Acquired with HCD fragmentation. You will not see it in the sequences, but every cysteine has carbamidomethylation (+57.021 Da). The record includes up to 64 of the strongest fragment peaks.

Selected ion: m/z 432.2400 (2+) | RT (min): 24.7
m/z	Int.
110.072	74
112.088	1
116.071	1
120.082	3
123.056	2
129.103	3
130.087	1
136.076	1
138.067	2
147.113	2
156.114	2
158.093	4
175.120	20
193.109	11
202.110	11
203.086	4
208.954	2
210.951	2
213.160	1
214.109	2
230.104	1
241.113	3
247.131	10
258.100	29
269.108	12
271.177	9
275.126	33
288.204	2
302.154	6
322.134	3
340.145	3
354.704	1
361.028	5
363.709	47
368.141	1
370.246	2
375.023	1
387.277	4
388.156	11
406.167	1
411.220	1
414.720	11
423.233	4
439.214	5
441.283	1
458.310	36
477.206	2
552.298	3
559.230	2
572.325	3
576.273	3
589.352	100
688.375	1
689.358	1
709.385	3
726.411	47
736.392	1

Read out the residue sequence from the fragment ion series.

Precursor record: m/z 432.2400 | charge 2+ | neutral mass 862.465 Da.

y ladder (C-terminus first), start = water + proton (19.018):
y1 175.120: +156.102 = R
y2 288.204: +113.084 = L/I
y3 387.277: +99.073 = V
y4 458.310: +71.033 = A
y5 589.352: +131.042 = M
y6 726.411: +137.059 = H
From the final y ion to the whole peptide (MH+): 137.06 = H

From the N-terminus, the b series, with one proton (1.007) as its origin:
b2 275.126: +274.119 = possibly H + H
b3 406.167: +131.041 = M
b4 477.206: +71.039 = A
b5 576.273: +99.067 = V
b6 689.358: +113.085 = L/I
Going from the last b ion to the whole peptide (MH+ minus water): 156.10 = R

HHMAVLR matches; calculated mass 862.460 Da. The ladders do not distinguish L from I.

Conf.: firm, 99%
Labelled peaks: [(110.072, "immonium H"), (112.088, "immonium R-NH3"), (158.093, "y1-NH3"), (175.120, "y1"), (203.086, "int MA"), (213.160, "int VL"), (241.113, "int HM-CO"), (247.131, "a2"), (269.108, "int HM"), (271.177, "y2-NH3"), (275.126, "b2"), (288.204, "y2"), (302.154, "int MAV"), (340.145, "int HMA"), (363.709, "y6^2+"), (370.246, "y3-NH3"), (387.277, "y3"), (388.156, "b3-H2O"), (406.167, "b3"), (423.233, "prec-H2O^2+"), (439.214, "int HMAV"), (441.283, "y4-NH3"), (458.310, "y4"), (477.206, "b4"), (572.325, "y5-NH3"), (576.273, "b5"), (589.352, "y5"), (689.358, "b6"), (709.385, "y6-NH3"), (726.411, "y6")]